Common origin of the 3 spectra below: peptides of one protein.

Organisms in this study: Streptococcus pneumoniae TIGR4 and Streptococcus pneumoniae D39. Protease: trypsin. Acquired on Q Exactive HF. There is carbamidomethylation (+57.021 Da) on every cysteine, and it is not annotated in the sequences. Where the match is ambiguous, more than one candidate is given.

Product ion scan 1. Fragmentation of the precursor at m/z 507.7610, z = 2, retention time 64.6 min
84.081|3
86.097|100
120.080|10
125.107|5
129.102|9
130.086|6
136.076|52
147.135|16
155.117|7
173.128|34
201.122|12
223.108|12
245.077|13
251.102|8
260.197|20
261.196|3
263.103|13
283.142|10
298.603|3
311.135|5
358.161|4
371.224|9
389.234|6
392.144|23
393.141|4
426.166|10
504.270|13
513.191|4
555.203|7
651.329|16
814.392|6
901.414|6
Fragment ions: y2 +IK = 260.197 | y3 +E = 389.234 | y4 +D = 504.270 | y5 +F = 651.329 | y6 +Y = 814.392 | y7 +S = 901.414 | b2 +LS = 201.122 | y1-H2O = 129.102 | y1-NH3 = 130.086 | y3-H2O = 371.224 | a2 = 173.128 | internal SY-CO = 223.108 | internal DE = 245.077 | internal SY = 251.102 | internal FD = 263.103 | internal YF-CO = 283.142 | internal YF = 311.135 | internal DEI = 358.161 | internal FDE = 392.144 | internal YFD = 426.166 | internal SYFD = 513.191 | internal YFDE = 555.203 | Imm-K-NH3 = 84.081 | Imm-L/I = 86.097 | Imm-F = 120.080 | Imm-Y = 136.076
First choice: LSYFDEIK, confident

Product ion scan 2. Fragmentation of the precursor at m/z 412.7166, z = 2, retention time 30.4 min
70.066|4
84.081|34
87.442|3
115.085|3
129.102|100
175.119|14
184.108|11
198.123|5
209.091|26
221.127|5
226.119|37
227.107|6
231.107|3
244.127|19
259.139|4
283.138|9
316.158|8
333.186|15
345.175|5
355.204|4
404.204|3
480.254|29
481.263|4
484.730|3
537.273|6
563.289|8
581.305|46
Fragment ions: y1 +R = 175.119 | y3 +GT = 333.186 | y4 +F = 480.254 | y5 +T = 581.305 | y6^2+ +K = 355.204 | b2 +DK = 244.127 | b3 +T = 345.175 | y2-NH3 = 259.139 | y3-NH3 = 316.158 | y5-H2O = 563.289 | b2-H2O = 226.119 | b2-NH3 = 227.107 | prec-NH3^2+ = 404.204 | Imm-K-NH3 = 84.081
First choice: DKTFGTR, confident

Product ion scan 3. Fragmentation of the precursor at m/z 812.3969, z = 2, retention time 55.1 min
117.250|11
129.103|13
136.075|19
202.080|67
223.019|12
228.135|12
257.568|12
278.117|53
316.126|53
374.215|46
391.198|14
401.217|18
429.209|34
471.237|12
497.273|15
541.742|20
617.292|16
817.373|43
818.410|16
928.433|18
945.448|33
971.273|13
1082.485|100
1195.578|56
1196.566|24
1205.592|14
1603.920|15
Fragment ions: y3 +AQR = 374.215 | y5 +QD = 617.292 | y7 +AE = 817.373 | y8 +Q = 945.448 | y9 +H = 1082.485 | y9^2+ = 541.742 | y10 +I = 1195.578 | b2 +SN = 202.080 | b3 +N = 316.126 | b4 +I = 429.209 | y4-H2O = 471.237
First choice: SNNIIHQAEQDAQR, confident

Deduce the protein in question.
Cell division protein DivIVA (divIVA, Q8CWP9, Streptococcus pneumoniae).

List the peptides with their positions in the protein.
DKTFGTR (10-16), LSYFDEIK (57-64), SNNIIHQAEQDAQR (89-102).

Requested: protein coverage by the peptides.
The coverage comes to 29 of 262 residues, or 11%.